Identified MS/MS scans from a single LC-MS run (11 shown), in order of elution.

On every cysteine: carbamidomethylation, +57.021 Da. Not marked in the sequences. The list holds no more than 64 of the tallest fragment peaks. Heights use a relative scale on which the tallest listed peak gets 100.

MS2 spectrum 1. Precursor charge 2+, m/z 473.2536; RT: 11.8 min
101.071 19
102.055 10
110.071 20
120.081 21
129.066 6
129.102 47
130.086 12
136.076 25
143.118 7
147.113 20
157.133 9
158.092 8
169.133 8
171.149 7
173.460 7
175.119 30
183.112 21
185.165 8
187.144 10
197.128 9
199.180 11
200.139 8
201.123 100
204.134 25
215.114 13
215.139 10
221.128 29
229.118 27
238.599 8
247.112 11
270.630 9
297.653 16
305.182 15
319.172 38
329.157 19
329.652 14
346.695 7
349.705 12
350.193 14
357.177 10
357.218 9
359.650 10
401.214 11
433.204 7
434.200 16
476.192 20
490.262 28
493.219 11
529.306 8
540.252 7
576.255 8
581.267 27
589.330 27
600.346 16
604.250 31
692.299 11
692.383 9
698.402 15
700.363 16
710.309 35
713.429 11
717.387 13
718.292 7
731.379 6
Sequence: DLQVGQTGK - confident, 99%
Mods: none; Bond coverage: 6 of 8; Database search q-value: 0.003
Ion assignments:
101.071	Imm-Q
129.102	y1-18
130.086	y1-17
147.113	y1
201.123	a2
204.134	y2
229.118	b2
305.182	y3
350.193	y7-18^2+
357.177	b3
490.262	y5
589.330	y6
700.363	y7-17
717.387	y7

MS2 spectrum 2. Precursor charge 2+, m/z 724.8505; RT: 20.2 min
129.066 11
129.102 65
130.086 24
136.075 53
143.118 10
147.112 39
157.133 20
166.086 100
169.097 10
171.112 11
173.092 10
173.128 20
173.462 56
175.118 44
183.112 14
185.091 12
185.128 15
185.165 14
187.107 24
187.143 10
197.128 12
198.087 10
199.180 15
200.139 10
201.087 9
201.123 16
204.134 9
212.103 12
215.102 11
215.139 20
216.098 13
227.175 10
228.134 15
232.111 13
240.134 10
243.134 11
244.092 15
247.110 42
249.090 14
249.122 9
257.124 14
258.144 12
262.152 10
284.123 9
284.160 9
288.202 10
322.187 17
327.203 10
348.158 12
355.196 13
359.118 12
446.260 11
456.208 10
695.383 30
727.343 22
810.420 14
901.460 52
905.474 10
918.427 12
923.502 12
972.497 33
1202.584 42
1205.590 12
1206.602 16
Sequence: VM(ox)TEAPTQELADK - confident, 99%
Mods: oxidation on M2; Bond coverage: 6 of 12; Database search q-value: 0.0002
Ion assignments:
129.102	y1-18
130.086	y1-17
147.112	y1
183.112	b2-64
247.110	b2
284.160	b3-64
348.158	b3
446.260	y4
456.208	int(PTQE)
901.460	y8
972.497	y9
1202.584	y11

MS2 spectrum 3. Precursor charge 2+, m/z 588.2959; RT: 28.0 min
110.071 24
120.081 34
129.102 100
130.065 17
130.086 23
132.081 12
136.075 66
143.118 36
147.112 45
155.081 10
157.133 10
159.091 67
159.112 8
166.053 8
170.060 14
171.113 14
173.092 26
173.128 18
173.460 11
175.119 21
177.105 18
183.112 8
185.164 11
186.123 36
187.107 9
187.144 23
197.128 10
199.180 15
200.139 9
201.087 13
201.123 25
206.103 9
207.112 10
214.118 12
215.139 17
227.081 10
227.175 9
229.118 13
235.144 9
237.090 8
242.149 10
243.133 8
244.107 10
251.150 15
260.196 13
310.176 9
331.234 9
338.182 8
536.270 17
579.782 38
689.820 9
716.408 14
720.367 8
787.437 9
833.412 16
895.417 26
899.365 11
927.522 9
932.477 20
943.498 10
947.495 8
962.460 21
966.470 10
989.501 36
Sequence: WGSETFHALK - confident, 99%
Mods: none; Bond coverage: 6 of 9; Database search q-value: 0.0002
Ion assignments:
110.071	Imm-H
120.081	Imm-F
129.102	y1-18
130.086	y1-17
147.112	y1
159.091	Imm-W
244.107	b2
260.196	y2
331.234	y3
579.782	prec-17^2+
716.408	y6
932.477	y8
989.501	y9

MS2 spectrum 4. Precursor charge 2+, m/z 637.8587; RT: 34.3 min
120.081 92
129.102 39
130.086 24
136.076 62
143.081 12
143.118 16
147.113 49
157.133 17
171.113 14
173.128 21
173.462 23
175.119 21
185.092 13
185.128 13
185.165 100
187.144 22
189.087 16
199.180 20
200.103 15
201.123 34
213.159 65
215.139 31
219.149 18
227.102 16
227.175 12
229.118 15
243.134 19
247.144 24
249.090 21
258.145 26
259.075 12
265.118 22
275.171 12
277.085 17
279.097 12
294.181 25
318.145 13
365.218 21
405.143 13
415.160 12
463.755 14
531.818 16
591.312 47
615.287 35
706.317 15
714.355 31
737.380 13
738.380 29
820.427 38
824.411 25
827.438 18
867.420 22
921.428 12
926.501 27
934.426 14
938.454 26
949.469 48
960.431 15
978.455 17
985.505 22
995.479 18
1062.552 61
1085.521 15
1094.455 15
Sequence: VIIENANFVQK - confident, 99%
Mods: none; Bond coverage: 5 of 10; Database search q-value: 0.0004
Ion assignments:
120.081	Imm-F
129.102	y1-18
130.086	y1-17
147.113	y1
185.165	a2
213.159	b2
258.145	y2-17
275.171	y2
737.380	b7-17
820.427	y7
949.469	y8
1062.552	y9
Probable second peptide in the scan: M(ox)EQEFPEAFK/2 at m/z 636.28, with b2 277.085, y2 294.181, y3 365.218, b3 405.143, y5 591.312, y6 738.380, y7 867.420, y8 995.479

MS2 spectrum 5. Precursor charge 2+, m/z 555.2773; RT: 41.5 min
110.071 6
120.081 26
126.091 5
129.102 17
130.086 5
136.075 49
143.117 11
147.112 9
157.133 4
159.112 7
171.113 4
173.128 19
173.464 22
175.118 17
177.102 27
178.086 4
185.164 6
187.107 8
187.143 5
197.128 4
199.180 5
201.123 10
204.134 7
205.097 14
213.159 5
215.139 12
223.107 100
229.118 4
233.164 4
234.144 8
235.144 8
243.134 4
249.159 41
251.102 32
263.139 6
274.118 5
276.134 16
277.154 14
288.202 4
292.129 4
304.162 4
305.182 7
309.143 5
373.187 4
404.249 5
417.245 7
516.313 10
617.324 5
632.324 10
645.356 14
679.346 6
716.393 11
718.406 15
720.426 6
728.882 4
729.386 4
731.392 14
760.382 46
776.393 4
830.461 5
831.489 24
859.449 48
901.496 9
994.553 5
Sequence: SYVDEVIER - confident, 99%
Mods: none; Bond coverage: 7 of 8; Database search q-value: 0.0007
Ion assignments:
136.075	Imm-Y
175.118	y1
223.107	a2
251.102	b2
304.162	y2
417.245	y3
516.313	y4
645.356	y5
760.382	y6
859.449	y7

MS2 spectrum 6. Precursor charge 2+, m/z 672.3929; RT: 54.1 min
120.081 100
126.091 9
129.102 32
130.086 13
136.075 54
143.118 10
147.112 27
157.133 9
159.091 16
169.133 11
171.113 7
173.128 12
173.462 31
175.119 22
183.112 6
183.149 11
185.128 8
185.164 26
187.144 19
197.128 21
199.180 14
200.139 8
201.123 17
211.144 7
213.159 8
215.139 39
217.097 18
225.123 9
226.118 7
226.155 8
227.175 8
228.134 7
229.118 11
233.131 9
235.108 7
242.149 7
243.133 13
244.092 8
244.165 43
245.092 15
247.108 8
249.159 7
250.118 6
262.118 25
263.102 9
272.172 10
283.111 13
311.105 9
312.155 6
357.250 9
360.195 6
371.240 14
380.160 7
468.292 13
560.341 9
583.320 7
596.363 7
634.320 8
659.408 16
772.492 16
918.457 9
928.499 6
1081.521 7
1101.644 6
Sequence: EIESLIVATQIK - probable, 90%
Mods: none; Bond coverage: 5 of 11; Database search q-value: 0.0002
Ion assignments:
129.102	y1-18
130.086	y1-17
147.112	y1
215.139	a2
225.123	b2-18
243.133	b2
560.341	y5
659.408	y6
772.492	y7
1101.644	y10

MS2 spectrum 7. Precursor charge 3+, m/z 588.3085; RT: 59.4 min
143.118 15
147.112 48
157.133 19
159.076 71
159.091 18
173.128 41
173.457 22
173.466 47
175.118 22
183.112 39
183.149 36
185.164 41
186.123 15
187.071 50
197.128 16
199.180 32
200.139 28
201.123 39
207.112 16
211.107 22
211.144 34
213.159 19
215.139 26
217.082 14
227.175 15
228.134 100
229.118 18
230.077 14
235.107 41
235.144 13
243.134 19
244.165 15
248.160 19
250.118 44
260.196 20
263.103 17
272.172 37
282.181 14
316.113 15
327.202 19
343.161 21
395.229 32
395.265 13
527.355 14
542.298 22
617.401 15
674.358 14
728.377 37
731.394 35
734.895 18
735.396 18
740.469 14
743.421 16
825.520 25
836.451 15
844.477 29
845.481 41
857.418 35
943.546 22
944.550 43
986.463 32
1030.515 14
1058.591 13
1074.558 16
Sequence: NYQAIVTHFGDLGSLK - probable, 90%
Mods: none; Bond coverage: 4 of 15; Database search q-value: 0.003
Ion assignments:
147.112	y1
250.118	a2
260.196	y2
734.895	y14-17^2+
735.396	y14-17^2+ M+1
836.451	y8
1074.558	y10

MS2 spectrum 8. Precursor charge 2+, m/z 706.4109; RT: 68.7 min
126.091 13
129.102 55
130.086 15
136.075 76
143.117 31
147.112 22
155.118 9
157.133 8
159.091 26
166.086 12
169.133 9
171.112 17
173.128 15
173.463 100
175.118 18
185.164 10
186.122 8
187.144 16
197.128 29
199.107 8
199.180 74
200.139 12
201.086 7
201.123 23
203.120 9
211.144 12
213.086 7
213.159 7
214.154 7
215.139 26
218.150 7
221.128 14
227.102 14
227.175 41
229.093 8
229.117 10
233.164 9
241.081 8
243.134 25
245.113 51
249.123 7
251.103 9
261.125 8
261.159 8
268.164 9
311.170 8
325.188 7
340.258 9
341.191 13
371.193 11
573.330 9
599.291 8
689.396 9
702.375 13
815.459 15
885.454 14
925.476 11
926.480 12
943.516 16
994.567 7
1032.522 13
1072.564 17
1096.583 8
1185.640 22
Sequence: LILEQIENQLAK - confident, 99%
Mods: none; Bond coverage: 8 of 11; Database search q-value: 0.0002
Ion assignments:
129.102	y1-18
130.086	y1-17
147.112	y1
199.180	a2
200.139	y2-18
201.123	y2-17
218.150	y2
227.175	b2
340.258	b3
371.193	int(LEQ)
573.330	y5
702.375	y6
815.459	y7
943.516	y8
1072.564	y9
1185.640	y10

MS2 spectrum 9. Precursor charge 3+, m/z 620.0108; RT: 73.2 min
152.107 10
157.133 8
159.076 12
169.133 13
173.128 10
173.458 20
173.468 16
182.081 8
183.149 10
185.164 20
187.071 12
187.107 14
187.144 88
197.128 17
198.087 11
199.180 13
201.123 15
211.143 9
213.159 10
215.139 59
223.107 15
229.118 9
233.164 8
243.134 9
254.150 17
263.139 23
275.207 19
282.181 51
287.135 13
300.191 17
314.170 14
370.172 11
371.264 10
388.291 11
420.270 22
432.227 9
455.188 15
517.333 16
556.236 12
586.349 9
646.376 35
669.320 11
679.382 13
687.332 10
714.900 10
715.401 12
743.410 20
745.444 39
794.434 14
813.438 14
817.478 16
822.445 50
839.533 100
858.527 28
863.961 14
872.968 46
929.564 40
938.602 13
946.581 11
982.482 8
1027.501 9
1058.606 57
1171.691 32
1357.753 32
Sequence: ITGTGAGEIEALVEELKK - confident, 99%
Mods: none; Bond coverage: 14 of 17; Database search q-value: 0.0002
Ion assignments:
159.076	int(TG)
185.164	int(LV-28)
187.071	int(GE)
187.144	a2
197.128	b2-18
201.123	int(VE-28)
213.159	int(LV)
215.139	b2
229.118	int(VE)
243.134	int(EI)
254.150	b3-18
275.207	y2
287.135	int(GTGA)
314.170	int(IEA)
371.264	y3-17
388.291	y3
517.333	y4
586.349	y10^2+
646.376	y5
669.320	b8-18
679.382	y12^2+
687.332	b8
714.900	y13^2+
715.401	y13^2+ M+1
743.410	y14^2+
745.444	y6
813.438	y16-18^2+
822.445	y16^2+
858.527	y7
863.961	y17-18^2+
872.968	y17^2+
929.564	y8
982.482	b11-18
1058.606	y9
1171.691	y10
1357.753	y12

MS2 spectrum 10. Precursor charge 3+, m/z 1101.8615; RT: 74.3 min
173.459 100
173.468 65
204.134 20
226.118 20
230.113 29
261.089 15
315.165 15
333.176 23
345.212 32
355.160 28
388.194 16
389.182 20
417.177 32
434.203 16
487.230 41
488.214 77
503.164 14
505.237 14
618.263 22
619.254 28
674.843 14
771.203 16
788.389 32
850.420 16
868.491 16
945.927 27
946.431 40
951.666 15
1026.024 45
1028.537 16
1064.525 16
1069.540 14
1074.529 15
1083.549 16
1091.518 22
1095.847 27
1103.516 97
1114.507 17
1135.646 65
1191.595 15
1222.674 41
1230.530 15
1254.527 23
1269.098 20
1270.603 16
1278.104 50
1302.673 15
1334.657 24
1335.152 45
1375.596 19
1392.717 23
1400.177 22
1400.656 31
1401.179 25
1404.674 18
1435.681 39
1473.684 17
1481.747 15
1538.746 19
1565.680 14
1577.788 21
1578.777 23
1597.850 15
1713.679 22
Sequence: QTGFAMLCETNPQEVM(ox)DLSPVAHLATIEGK - probable, 90%
Mods: oxidation on M16; Bond coverage: 11 of 29; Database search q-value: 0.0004
Ion assignments:
204.134	y2
226.118	int(PQ)
230.113	b2
315.165	y3-18
333.176	y3
355.160	int(PQE)
417.177	b4-17
434.203	b4
487.230	b5-18
488.214	b5-17
505.237	b5
618.263	b6-18
619.254	b6-17
868.491	y8
1026.024	y19^2+
1074.529	y20-17^2+
1095.847	prec-18^3+
1135.646	y11
1222.674	y12
1269.098	y23-18^2+
1278.104	y23^2+
1334.657	y24^2+
1335.152	y24^2+ M+1
1400.177	y25^2+
1435.681	y26^2+

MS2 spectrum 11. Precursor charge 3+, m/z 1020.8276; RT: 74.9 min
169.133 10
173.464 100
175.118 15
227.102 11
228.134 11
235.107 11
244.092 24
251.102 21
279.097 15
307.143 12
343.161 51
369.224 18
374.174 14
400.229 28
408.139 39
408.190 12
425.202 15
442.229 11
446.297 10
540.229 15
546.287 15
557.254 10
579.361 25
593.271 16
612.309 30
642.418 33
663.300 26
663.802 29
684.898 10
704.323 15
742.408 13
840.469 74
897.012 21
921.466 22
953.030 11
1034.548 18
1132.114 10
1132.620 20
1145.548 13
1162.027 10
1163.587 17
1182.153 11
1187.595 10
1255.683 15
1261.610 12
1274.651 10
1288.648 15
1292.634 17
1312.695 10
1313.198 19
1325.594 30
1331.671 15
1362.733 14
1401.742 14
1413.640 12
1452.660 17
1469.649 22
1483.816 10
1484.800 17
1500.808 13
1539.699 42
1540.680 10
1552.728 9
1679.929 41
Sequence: LYNQPNNLFVAGFIGSPQM(ox)NFVNATCK - probable, 90%
Mods: oxidation on M19; Bond coverage: 7 of 26; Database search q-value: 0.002
Ion assignments:
307.143	y2
374.174	b3-17
408.190	y3
593.271	y5
663.300	y11^2+
663.802	y11^2+ M+1
1274.651	b11
1325.594	y11
1331.671	b12
1469.649	y13

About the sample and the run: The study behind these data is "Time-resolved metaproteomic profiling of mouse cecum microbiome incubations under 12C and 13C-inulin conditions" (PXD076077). Proteins were subjected to digestion with trypsin. Mass spectrometer: Orbitrap Fusion. Fragmentation method: HCD.